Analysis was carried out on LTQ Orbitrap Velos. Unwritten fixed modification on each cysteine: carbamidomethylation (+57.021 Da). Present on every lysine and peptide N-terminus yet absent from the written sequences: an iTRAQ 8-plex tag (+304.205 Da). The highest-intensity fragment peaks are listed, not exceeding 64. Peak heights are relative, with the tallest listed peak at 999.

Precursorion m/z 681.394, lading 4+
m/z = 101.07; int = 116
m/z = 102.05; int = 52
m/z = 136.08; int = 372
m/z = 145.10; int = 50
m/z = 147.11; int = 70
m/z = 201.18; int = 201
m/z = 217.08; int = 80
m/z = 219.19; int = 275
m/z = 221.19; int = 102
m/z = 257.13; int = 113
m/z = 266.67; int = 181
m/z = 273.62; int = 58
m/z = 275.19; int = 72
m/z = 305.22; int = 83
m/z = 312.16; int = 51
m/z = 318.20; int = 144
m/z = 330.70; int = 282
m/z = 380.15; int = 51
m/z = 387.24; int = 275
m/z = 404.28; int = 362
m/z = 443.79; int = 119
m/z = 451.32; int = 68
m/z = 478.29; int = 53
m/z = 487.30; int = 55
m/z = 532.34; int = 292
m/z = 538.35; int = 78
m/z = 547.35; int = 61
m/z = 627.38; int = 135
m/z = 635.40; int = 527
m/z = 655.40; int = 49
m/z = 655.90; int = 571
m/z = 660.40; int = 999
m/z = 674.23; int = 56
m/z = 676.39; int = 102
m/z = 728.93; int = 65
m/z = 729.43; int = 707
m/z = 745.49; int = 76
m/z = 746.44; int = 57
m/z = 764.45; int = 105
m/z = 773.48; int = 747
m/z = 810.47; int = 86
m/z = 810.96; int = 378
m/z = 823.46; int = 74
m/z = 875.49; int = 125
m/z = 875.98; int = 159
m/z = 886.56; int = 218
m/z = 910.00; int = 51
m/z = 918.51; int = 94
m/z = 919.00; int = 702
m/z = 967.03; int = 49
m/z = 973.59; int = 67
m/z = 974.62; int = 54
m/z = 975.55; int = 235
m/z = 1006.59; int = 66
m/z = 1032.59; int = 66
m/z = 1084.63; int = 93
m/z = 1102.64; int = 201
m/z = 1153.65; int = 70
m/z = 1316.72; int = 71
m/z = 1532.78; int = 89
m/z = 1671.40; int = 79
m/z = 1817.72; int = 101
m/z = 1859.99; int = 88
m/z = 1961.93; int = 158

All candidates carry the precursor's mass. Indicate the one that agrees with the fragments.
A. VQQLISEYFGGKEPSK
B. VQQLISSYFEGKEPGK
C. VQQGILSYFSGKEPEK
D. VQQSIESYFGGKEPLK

Answer: A
Matched b and y ions by option: 19 for A, 10 for B, 4 for C and 5 for D.

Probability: 99%
Explained peaks:
* 451.32 = y(1)
* 538.35 = y(2)
* 635.40 = y(3)
* 318.20 = y(3)^2
* 764.45 = y(4)
* 627.38 = y(6)^2
* 655.90 = y(7)^2
* 729.43 = y(8)^2
* 810.96 = y(9)^2
* 875.49 = y(10)^2
* 919.00 = y(11)^2
* 975.55 = y(12)^2
* 404.28 = b(1)
* 532.34 = b(2)
* 660.40 = b(3)
* 773.48 = b(4)
* 886.56 = b(5)
* 973.59 = b(6)
* 1102.64 = b(7)
* 746.44 = y(4)-18
* 910.00 = y(11)-18^2
* 967.03 = y(12)-17^2
* 1084.63 = b(7)-18
* 745.49 = a(4)
* 217.08 = int. SE
* 257.13 = int. QQ
* 380.15 = int. SEY
* 547.35 = int. GGK
* 676.39 = int. GGKE
* 101.07 = immonium Q
* 102.05 = immonium E
* 136.08 = immonium Y
* 305.22 = intact tag
* 875.98 = y(10)^2+i